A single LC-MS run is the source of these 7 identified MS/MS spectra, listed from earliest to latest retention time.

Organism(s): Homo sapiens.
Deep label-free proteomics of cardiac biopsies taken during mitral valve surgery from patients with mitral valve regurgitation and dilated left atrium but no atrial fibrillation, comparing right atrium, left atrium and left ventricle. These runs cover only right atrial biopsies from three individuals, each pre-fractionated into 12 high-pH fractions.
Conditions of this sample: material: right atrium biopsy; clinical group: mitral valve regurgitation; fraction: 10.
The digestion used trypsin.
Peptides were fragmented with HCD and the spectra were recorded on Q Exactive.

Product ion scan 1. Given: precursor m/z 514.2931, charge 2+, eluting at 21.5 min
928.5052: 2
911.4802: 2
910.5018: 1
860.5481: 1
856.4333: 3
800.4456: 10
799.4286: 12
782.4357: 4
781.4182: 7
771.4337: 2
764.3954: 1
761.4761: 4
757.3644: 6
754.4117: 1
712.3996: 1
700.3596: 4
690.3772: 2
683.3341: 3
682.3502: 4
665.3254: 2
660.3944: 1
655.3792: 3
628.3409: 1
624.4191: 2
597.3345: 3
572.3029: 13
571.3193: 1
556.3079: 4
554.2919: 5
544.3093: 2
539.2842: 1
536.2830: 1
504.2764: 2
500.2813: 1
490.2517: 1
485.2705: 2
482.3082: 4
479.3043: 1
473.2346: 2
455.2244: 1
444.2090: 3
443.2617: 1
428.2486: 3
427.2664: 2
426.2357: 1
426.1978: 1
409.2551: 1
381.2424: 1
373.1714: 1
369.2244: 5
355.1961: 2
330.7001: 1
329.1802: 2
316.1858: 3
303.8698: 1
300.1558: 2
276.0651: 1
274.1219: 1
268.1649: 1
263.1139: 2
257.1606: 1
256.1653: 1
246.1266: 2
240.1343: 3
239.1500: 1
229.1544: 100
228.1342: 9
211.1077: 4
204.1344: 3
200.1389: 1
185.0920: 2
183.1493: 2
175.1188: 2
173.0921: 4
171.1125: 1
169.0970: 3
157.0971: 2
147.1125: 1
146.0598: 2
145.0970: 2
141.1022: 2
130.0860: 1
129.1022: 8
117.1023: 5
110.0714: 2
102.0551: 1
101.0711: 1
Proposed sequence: VQKAEVGSPL (0.99)
Calculated mass: 1026.5710 Da
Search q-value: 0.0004
Order taken from the database: K3-A4, P9-L10
Peak assignments: 229.1544 = y2 +PL, 316.1858 = y3 +S, 800.4456 = y8, 928.5052 = y9 +Q, 228.1342 = b2 +VQ, 427.2664 = b4 +KA, 556.3079 = b5 +E, 655.3792 = b6 +V, 712.3996 = b7 +G, 799.4286 = b8 +S, 355.1961 = y4-H2O, 782.4357 = y8-H2O, 910.5018 = y9-H2O, 911.4802 = y9-NH3, 211.1077 = b2-NH3, 409.2551 = b4-H2O, 539.2842 = b5-NH3, 781.4182 = b8-H2O, 200.1389 = a2, 771.4337 = a8, 129.1022 = internal-VG-CO, 157.0971 = internal-VG, 185.0920 = internal-SP, 257.1606 = internal-QK, 300.1558 = internal-AEV, 329.1802 = internal-KAE, 373.1714 = internal-EVGS, 428.2486 = internal-KAEV, 101.0711 = imm(Q), 102.0551 = imm(E)

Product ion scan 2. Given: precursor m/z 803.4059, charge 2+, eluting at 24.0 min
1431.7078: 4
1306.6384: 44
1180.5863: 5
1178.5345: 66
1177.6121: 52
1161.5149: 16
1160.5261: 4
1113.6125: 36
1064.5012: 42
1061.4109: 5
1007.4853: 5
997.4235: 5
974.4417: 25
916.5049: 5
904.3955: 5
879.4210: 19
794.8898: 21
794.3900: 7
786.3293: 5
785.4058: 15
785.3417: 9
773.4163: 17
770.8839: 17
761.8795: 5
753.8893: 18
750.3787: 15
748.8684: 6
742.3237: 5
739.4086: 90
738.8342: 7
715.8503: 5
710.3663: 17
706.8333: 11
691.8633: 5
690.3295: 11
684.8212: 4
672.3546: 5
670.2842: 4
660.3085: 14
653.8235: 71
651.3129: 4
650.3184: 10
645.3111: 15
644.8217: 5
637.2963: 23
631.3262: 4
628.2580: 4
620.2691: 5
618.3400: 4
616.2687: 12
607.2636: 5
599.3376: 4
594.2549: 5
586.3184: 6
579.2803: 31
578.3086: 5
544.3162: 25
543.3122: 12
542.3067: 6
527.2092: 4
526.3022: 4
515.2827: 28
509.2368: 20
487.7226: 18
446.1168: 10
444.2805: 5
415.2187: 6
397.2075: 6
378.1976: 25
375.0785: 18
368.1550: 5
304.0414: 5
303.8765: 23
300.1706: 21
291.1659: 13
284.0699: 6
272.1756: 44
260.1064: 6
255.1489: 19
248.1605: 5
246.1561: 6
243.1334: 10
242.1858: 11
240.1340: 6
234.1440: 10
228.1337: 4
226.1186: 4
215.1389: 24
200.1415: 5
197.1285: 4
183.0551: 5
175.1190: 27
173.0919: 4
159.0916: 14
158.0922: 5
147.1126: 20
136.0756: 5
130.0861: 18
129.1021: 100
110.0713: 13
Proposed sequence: WLKNGQEIQMSGSK (0.99)
Calculated mass: 1604.7981 Da
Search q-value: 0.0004
Order taken from the database: none
Peak assignments: 147.1126 = y1 +K, 234.1440 = y2 +S, 291.1659 = y3 +G, 378.1976 = y4 +S, 509.2368 = y5 +M, 637.2963 = y6 +Q, 750.3787 = y7 +I, 879.4210 = y8 +E, 1007.4853 = y9 +Q, 1064.5012 = y10 +G, 1178.5345 = y11 +N, 1306.6384 = y12 +K, 653.8235 = y12^2, 710.3663 = y13^2 +L, 300.1706 = b2 +WL, 542.3067 = b4 +KN, 129.1021 = y1-H2O, 130.0861 = y1-NH3, 620.2691 = y6-NH3, 1160.5261 = y11-H2O, 1161.5149 = y11-NH3, 644.8217 = y12-H2O^2, 645.3111 = y12-NH3^2, 272.1756 = a2, 794.8898 = prec-NH3^2, 159.0916 = imm(W)

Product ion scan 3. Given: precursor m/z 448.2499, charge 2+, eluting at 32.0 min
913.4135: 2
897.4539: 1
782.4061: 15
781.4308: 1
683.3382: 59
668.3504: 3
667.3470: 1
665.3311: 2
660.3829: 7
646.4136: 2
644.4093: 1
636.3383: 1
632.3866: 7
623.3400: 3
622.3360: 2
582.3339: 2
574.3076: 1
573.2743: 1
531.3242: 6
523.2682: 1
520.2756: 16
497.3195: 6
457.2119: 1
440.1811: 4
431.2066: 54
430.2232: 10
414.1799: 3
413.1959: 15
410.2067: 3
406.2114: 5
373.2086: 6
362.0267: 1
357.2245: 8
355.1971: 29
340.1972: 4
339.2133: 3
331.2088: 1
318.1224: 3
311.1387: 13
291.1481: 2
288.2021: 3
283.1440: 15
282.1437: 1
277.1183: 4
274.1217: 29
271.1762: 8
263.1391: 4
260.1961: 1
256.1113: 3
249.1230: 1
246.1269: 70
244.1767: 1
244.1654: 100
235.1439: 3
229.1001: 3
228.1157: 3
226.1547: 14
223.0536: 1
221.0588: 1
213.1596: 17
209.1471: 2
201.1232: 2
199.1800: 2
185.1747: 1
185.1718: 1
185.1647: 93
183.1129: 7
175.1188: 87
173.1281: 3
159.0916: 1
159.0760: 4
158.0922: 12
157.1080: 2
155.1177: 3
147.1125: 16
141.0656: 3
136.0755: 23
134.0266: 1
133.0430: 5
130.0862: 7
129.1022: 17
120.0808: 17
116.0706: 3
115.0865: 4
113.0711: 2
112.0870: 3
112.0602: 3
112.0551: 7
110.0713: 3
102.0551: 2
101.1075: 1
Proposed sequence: LVYFEPK (0.99)
Calculated mass: 894.4851 Da
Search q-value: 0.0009
Order taken from the database: none
Peak assignments: 147.1125 = y1 +K, 244.1654 = y2 +P, 373.2086 = y3 +E, 520.2756 = y4 +F, 683.3382 = y5 +Y, 782.4061 = y6 +V, 213.1596 = b2 +LV, 129.1022 = y1-H2O, 130.0862 = y1-NH3, 226.1547 = y2-H2O, 355.1971 = y3-H2O, 665.3311 = y5-H2O, 185.1647 = a2, 235.1439 = internal-VY-CO, 249.1230 = internal-FE-CO, 263.1391 = internal-VY, 277.1183 = internal-FE, 283.1440 = internal-YF-CO, 311.1387 = internal-YF, 410.2067 = internal-VYF, 440.1811 = internal-YFE, 101.1075 = imm(K), 102.0551 = imm(E), 120.0808 = imm(F), 136.0755 = imm(Y)

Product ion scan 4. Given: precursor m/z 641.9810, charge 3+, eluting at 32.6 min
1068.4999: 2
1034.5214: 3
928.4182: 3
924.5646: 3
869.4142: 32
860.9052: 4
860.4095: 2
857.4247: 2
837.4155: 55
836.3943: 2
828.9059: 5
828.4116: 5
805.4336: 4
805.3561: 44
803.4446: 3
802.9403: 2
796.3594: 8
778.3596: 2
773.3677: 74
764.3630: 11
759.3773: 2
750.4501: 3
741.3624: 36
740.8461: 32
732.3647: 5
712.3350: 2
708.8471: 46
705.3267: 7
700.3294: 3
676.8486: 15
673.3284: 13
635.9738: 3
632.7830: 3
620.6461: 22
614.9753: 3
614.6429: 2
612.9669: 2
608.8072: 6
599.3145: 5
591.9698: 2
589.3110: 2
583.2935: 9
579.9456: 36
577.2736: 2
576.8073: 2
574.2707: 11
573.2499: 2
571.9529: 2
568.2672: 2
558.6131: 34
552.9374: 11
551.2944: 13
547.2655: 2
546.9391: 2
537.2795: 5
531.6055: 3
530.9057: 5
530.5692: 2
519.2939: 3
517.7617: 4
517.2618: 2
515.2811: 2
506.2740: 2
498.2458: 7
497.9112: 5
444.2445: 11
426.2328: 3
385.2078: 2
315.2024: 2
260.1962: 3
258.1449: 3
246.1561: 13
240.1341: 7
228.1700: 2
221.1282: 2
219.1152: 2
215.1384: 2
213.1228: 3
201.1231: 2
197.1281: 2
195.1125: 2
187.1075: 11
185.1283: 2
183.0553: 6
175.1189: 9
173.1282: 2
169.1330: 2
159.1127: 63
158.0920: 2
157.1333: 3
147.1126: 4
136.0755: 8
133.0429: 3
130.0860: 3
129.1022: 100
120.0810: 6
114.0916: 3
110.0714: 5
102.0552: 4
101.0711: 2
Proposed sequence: SVKEAEDNIREM[Oxidation]LM[Oxidation]AR (0.99)
Calculated mass: 1922.9190 Da
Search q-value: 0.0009
Order taken from the database: E6-D7, N8-M12, L13-M14
Peak assignments: 175.1189 = y1 +R, 246.1561 = y2 +A, 506.2740 = y4 +LM[Oxidation], 583.2935 = y9^2, 705.3267 = y11^2 +ED, 740.8461 = y12^2 +A, 869.4142 = y14^2 +KE, 579.9456 = y14^3, 612.9669 = y15^3 +V, 187.1075 = b2 +SV, 315.2024 = b3 +K, 444.2445 = b4 +E, 515.2811 = b5 +A, 258.1449 = b5^2, 158.0920 = y1-NH3, 589.3110 = y5-CH4SO, 517.2618 = y8-H2O^2, 517.7617 = y8-NH3^2, 551.2944 = y9-CH4SO^2, 673.3284 = y11-CH4SO^2, 708.8471 = y12-CH4SO^2, 796.3594 = y13-H2O^2, 837.4155 = y14-CH4SO^2, 860.4095 = y14-H2O^2, 860.9052 = y14-NH3^2, 426.2328 = b4-H2O, 159.1127 = a2, 620.6461 = prec-CH4SO^3, 635.9738 = prec-H2O^3, 102.0552 = imm(E)

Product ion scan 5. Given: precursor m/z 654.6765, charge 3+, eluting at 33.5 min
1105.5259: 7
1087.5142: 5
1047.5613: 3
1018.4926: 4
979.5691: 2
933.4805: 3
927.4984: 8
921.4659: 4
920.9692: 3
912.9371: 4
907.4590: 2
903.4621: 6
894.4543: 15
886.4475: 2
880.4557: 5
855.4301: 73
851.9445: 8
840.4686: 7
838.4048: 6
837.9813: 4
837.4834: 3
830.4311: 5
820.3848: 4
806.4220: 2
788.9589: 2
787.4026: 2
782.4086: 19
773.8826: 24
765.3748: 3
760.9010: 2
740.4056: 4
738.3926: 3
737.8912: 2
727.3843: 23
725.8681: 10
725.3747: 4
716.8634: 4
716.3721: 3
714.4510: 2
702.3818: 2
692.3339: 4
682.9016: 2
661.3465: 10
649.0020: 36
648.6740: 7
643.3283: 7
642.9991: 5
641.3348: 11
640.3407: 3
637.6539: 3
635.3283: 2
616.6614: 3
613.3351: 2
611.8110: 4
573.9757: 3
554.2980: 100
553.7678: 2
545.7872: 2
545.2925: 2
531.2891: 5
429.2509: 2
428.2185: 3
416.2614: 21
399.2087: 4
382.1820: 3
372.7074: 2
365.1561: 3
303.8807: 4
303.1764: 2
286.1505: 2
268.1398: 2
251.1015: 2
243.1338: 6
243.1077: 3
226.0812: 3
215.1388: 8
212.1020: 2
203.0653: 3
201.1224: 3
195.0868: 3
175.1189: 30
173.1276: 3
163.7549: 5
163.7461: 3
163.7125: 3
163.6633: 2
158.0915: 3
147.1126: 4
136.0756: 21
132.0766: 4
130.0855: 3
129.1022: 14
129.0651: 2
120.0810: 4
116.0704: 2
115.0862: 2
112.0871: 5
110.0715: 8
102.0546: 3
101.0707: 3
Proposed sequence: NQRLEVDYSIGRDIQR (0.99)
Calculated mass: 1961.0079 Da
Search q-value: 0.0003
Order taken from the database: G11-R12
Peak assignments: 175.1189 = y1 +R, 303.1764 = y2 +Q, 416.2614 = y3 +I, 531.2891 = y4 +D, 372.7074 = y6^2 +GR, 429.2509 = y7^2 +I, 554.2980 = y9^2 +YS, 611.8110 = y10^2 +D, 661.3465 = y11^2 +V, 725.8681 = y12^2 +E, 782.4086 = y13^2 +L, 573.9757 = y14^3 +R, 616.6614 = y15^3 +Q, 243.1077 = b2 +NQ, 399.2087 = b3 +R, 641.3348 = b5 +LE, 740.4056 = b6 +V, 855.4301 = b7 +D, 428.2185 = b7^2, 1018.4926 = b8 +Y, 1105.5259 = b9 +S, 716.3721 = b12^2 +IGR, 773.8826 = b13^2 +D, 830.4311 = b14^2 +I, 894.4543 = b15^2 +Q, 158.0915 = y1-NH3, 286.1505 = y2-NH3, 727.3843 = y6-NH3, 840.4686 = y7-NH3, 927.4984 = y8-NH3, 545.2925 = y9-H2O^2, 545.7872 = y9-NH3^2, 716.8634 = y12-H2O^2, 851.9445 = y14-NH3^2, 226.0812 = b2-NH3, 382.1820 = b3-NH3, 838.4048 = b7-NH3, 1087.5142 = b9-H2O, 765.3748 = b13-NH3^2, 648.6740 = prec-H2O^3, 649.0020 = prec-NH3^3, 173.1276 = internal-SI-CO, 201.1224 = internal-SI, 215.1388 = internal-LE-CO, 243.1338 = internal-LE, 251.1015 = internal-YS, 101.0707 = imm(Q), 102.0546 = imm(E), 112.0871 = imm(R-NH3), 136.0756 = imm(Y)

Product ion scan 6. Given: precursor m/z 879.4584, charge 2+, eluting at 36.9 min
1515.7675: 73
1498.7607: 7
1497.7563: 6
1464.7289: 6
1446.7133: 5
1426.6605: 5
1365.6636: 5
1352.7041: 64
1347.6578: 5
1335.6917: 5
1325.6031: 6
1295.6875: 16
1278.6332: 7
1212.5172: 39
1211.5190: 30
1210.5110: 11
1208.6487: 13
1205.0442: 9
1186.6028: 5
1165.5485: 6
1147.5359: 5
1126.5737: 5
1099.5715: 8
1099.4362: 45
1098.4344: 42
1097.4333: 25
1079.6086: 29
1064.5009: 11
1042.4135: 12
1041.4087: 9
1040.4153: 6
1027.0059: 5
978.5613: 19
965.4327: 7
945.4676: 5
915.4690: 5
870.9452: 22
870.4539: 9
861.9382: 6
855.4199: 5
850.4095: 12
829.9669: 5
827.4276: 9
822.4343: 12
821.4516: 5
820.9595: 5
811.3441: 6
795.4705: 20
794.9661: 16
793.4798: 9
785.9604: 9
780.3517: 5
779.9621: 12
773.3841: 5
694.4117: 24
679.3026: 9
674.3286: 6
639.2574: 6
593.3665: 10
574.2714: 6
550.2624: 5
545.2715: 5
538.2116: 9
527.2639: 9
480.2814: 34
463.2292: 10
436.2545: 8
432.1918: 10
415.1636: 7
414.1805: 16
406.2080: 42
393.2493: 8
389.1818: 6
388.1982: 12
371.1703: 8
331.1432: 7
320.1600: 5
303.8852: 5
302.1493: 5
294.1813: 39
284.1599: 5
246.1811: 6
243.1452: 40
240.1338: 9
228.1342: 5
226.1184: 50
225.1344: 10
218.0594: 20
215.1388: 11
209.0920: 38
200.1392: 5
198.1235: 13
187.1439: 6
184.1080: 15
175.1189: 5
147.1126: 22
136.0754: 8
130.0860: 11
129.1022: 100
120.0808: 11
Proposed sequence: NKYGSETGQVTISVFK (0.99)
Calculated mass: 1756.8996 Da
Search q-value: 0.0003
Order taken from the database: G8-Q9
Peak assignments: 147.1126 = y1 +K, 294.1813 = y2 +F, 393.2493 = y3 +V, 480.2814 = y4 +S, 593.3665 = y5 +I, 694.4117 = y6 +T, 793.4798 = y7 +V, 978.5613 = y9 +GQ, 1079.6086 = y10 +T, 1208.6487 = y11 +E, 1295.6875 = y12 +S, 1352.7041 = y13 +G, 1515.7675 = y14 +Y, 822.4343 = y15^2 +K, 243.1452 = b2 +NK, 406.2080 = b3 +Y, 463.2292 = b4 +G, 550.2624 = b5 +S, 679.3026 = b6 +E, 780.3517 = b7 +T, 965.4327 = b9 +GQ, 1064.5009 = b10 +V, 1165.5485 = b11 +T, 1278.6332 = b12 +I, 1365.6636 = b13 +S, 1464.7289 = b14 +V, 129.1022 = y1-H2O, 130.0860 = y1-NH3, 1497.7563 = y14-H2O, 225.1344 = b2-H2O, 226.1184 = b2-NH3, 388.1982 = b3-H2O, 389.1818 = b3-NH3, 1147.5359 = b11-H2O, 574.2714 = b11-H2O^2, 1347.6578 = b13-H2O, 674.3286 = b13-H2O^2, 1446.7133 = b14-H2O, 870.4539 = prec-H2O^2, 870.9452 = prec-NH3^2, 187.1439 = internal-TI-CO, 200.1392 = internal-QV-CO, 215.1388 = internal-TI, 228.1342 = internal-QV, 120.0808 = imm(F), 136.0754 = imm(Y), 1498.7607 = y14-H2O 13C
Probably co-isolated: GC[Carbamidomethyl]ITIIGGGDTATC[Carbamidomethyl]C[Carbamidomethyl]AK, 2+, precursor 877.90. Ions: 218.0594 = b2, 331.1432 = b3, 432.1918 = b4, 538.2116 = y4, 545.2715 = b5, 639.2574 = y5, 811.3441 = y7, 1040.4153 = y10, 1097.4333 = y11, 1210.5110 = y12

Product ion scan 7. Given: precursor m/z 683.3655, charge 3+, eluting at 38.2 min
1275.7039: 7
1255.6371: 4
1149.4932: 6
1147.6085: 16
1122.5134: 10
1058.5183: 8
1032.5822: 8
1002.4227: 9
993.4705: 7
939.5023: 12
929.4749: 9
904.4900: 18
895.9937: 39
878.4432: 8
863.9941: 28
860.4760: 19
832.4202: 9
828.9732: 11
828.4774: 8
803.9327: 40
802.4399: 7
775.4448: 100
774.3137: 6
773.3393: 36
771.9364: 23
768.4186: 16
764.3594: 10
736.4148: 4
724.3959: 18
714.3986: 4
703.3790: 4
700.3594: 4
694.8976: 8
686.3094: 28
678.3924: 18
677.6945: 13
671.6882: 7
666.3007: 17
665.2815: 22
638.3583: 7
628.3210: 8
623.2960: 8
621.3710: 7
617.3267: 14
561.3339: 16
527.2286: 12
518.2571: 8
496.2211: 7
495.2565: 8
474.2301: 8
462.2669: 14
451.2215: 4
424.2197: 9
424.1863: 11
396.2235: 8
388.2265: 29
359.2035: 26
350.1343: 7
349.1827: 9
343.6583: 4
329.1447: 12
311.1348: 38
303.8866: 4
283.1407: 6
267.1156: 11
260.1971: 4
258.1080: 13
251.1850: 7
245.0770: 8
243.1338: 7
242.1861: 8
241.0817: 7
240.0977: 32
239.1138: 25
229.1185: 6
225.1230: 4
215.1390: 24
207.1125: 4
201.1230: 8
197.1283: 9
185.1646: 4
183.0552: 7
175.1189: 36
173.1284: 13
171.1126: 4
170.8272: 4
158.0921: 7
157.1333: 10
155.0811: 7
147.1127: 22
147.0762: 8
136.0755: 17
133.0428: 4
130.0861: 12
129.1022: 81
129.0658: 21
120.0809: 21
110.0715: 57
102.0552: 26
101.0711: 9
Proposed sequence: EQAIAM[Oxidation]LKDKEPGSFIVR (0.99)
Calculated mass: 2047.0772 Da
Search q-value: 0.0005
Order taken from the database: E1-Q2, S14-V17
Peak assignments: 175.1189 = y1 +R, 621.3710 = y5, 678.3924 = y6 +G, 775.4448 = y7 +P, 388.2265 = y7^2, 904.4900 = y8 +E, 1032.5822 = y9 +K, 1147.6085 = y10 +D, 1275.7039 = y11 +K, 638.3583 = y11^2, 694.8976 = y12^2 +L, 768.4186 = y13^2 +M[Oxidation], 803.9327 = y14^2 +A, 860.4760 = y15^2 +I, 895.9937 = y16^2 +A, 258.1080 = b2 +EQ, 329.1447 = b3 +A, 158.0921 = y1-NH3, 736.4148 = y13-CH4SO^2, 771.9364 = y14-CH4SO^2, 828.4774 = y15-CH4SO^2, 863.9941 = y16-CH4SO^2, 240.0977 = b2-H2O, 241.0817 = b2-NH3, 311.1348 = b3-H2O, 424.2197 = b4-H2O, 495.2565 = b5-H2O, 1255.6371 = b11-H2O, 628.3210 = b11-H2O^2, 102.0552 = a1, 677.6945 = prec-NH3^3, 101.0711 = imm(Q), 120.0809 = imm(F), 828.9732 = y15-CH4SO^2 13C